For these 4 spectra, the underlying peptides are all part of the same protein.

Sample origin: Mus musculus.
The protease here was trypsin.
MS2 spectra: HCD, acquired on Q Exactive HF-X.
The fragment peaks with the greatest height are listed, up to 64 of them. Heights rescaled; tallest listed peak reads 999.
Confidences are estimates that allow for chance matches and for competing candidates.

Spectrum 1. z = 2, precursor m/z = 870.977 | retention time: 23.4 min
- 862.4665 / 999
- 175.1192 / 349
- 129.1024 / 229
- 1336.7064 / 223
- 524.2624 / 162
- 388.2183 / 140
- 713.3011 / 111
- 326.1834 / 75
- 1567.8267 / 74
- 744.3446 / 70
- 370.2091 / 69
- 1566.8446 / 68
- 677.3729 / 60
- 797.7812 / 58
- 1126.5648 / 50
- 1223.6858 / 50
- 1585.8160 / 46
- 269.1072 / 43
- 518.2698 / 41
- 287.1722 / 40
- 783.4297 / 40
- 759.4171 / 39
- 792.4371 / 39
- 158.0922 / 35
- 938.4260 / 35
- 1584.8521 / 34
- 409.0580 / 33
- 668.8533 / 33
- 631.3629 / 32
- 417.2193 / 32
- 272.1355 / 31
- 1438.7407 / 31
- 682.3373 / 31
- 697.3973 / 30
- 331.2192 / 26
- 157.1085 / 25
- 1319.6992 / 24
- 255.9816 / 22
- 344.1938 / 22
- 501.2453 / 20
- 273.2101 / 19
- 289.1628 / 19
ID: GTKTPINRNQLTQNR
Confidence: 99%
Labelled peaks: 862.4665 parent-NH3^2+, 175.1192 y(1), 1336.7064 y(11)-NH3, 388.2183 b(4), 370.2091 b(4)-H2O, 1566.8446 b(14), 677.3729 y(11)^2+, 1126.5648 y(9)-NH3, 1223.6858 b(11), 518.2698 y(4), 287.1722 b(3), 783.4297 y(13)-NH3^2+, 759.4171 y(6), 158.0922 y(1)-NH3, 668.8533 y(11)-NH3^2+, 631.3629 y(5), 417.2193 y(3), 272.1355 y(2)-NH3, 157.1085 y(1)-H2O, 501.2453 y(4)-NH3, 289.1628 y(2)

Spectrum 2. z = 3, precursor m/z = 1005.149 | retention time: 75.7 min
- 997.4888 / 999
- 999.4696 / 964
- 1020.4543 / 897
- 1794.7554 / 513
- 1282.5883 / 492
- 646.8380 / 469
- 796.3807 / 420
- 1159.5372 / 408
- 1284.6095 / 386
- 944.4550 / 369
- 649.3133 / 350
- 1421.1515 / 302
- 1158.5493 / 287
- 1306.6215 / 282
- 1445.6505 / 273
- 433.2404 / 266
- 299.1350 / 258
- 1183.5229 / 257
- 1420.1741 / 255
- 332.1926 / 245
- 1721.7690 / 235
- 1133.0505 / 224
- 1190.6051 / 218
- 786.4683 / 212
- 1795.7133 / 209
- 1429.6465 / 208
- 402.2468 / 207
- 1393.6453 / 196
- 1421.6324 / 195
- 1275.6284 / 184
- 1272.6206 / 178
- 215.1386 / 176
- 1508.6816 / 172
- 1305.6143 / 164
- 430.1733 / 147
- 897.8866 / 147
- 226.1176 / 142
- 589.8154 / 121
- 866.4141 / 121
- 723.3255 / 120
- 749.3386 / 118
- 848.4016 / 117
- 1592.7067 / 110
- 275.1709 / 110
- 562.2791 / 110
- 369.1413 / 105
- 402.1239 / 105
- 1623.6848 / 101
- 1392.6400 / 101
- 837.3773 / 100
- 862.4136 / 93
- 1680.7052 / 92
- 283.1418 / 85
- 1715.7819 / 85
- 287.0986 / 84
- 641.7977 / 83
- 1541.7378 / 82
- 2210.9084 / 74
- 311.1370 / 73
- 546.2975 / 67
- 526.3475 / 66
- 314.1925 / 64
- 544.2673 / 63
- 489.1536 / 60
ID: [+42.0106]-AANMYRVGDYVYFENSSSNPYLVRR
Confidence: 99%
Labelled peaks: 997.4888 y(16)^2+, 999.4696 parent-NH3^3+, 1020.4543 b(9), 1282.5883 b(11), 646.8380 y(11)^2+, 1445.6505 b(12), 299.1350 b(3), 1183.5229 b(10), 1420.1741 b(24)^2+, 1721.7690 b(14), 1133.0505 y(19)^2+, 786.4683 y(6)-NH3, 402.2468 y(6)^2+, 1275.6284 y(11)-NH3, 430.1733 b(4), 589.8154 y(10)^2+, 866.4141 y(14)^2+, 723.3255 b(12)^2+, 749.3386 b(6), 848.4016 b(7), 1592.7067 b(13), 283.1418 int. YF-CO, 641.7977 b(11)^2+, 2210.9084 b(19), 311.1370 int. YF, 546.2975 y(9)^2+, 526.3475 y(4)-NH3, 314.1925 y(2)-NH3

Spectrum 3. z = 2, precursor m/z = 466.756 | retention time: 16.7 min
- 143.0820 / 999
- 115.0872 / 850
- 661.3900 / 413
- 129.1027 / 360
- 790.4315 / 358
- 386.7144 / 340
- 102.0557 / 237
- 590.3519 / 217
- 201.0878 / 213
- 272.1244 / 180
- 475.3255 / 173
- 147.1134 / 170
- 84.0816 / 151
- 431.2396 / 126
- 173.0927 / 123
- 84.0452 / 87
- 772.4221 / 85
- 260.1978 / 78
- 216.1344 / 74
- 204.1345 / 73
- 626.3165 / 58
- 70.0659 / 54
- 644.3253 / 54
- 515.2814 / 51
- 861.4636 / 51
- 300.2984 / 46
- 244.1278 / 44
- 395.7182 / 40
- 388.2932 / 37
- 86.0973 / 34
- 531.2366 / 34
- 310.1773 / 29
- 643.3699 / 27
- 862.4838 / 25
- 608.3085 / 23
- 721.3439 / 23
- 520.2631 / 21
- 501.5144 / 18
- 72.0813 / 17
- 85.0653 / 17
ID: AAEADSKLK
Confidence: 99%
Labelled peaks: 143.0820 b(2), 115.0872 a(2), 661.3900 y(6), 129.1027 y(1)-H2O, 790.4315 y(7), 386.7144 y(7)-H2O^2+, 102.0557 imm(E), 590.3519 y(5), 201.0878 int. AE, 272.1244 b(3), 475.3255 y(4), 147.1134 y(1), 84.0816 imm(K-NH3), 431.2396 y(8)^2+, 173.0927 int. AE-CO, 84.0452 imm(E-H2O), 772.4221 y(7)-H2O, 260.1978 y(2), 216.1344 int. SK, 861.4636 y(8), 244.1278 a(3), 395.7182 y(7)^2+, 388.2932 y(3), 86.0973 imm(L/I)

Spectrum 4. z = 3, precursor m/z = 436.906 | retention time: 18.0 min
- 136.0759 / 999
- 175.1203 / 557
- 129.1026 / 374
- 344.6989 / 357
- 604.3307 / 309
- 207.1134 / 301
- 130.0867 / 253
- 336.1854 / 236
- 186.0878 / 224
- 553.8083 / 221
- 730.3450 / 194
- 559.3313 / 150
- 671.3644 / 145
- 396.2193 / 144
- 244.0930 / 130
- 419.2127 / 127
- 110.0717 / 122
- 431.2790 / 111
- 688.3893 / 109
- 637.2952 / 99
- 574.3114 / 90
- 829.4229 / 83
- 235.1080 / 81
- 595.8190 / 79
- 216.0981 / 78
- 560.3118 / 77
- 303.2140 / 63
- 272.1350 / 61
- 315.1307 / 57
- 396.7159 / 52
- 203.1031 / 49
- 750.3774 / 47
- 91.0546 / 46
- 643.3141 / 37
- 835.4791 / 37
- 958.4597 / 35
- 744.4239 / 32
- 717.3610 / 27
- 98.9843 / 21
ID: TTDRYIQQKR
Confidence: 99%
Labelled peaks: 136.0759 imm(Y), 175.1203 y(1), 604.3307 y(9)^2+, 553.8083 y(8)^2+, 559.3313 y(4), 637.2952 b(5), 595.8190 y(9)-NH3^2+, 303.2140 y(2), 272.1350 int. DR, 203.1031 b(2), 750.3774 b(6), 835.4791 y(6)

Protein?
Metastasis-associated protein MTA2 (Mta2, Q9R190).

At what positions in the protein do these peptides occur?
AANMYRVGDYVYFENSSSNPYLVRR (2-26), TTDRYIQQKR (312-321), AAEADSKLK (324-332), GTKTPINRNQLTQNR (537-551).

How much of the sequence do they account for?
59 of 668 residues covered (9%).